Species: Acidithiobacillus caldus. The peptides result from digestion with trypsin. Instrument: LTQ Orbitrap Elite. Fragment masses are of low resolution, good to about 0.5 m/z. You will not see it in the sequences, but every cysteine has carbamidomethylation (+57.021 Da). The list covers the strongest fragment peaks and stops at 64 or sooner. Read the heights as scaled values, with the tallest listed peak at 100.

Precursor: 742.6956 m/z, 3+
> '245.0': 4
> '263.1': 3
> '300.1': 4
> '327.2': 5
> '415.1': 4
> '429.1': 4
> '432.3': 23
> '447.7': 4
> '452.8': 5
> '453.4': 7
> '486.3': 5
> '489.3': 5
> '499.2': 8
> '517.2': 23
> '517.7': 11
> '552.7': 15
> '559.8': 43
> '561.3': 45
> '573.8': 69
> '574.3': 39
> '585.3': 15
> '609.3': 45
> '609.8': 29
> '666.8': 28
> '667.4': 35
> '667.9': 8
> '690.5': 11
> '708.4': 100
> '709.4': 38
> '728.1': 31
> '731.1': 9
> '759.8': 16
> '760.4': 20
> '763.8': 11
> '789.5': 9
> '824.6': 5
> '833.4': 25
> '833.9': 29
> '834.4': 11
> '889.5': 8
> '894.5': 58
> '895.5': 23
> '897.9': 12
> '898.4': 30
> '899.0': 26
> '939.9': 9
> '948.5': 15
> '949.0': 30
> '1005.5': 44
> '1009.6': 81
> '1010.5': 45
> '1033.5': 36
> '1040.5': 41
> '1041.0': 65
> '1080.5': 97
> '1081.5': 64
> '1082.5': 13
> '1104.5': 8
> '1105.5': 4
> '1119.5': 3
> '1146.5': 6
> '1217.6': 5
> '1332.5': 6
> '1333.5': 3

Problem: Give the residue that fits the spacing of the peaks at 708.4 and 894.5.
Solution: The step is 186.1; tryptophan (W) has residue mass 186.1 and matches it.

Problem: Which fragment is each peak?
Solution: 327.2 -> b3 | 432.3 -> y4 | 447.7 -> y7²⁺ | 452.8 -> b8²⁺ | 517.2 -> b9²⁺ | 561.3 -> y5 | 573.8 -> b10²⁺ | 585.3 -> b5 | 609.3 -> b11²⁺ | 666.8 -> b12²⁺ | 690.5 -> y6-H2O | 708.4 -> y6 | 709.4 -> y6 isotope | 759.8 -> b13²⁺ | 789.5 -> b7 | 824.6 -> b14-H2O²⁺ | 833.4 -> b14²⁺ | 894.5 -> y7 | 895.5 -> y7 isotope | 898.4 -> b15²⁺ | 939.9 -> b16-NH3²⁺ or b16-H2O²⁺ | 948.5 -> b16²⁺ | 1005.5 -> b17²⁺ | 1009.6 -> y8 | 1010.5 -> y8 isotope | 1033.5 -> b9 | 1041.0 -> b18²⁺ | 1080.5 -> y9 | 1081.5 -> y9 isotope | 1146.5 -> b10 | 1217.6 -> b11 | 1332.5 -> b12 | 1333.5 -> b12 isotope

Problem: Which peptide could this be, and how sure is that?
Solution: {"VAREEGFDEIADWFETLAK": "high"}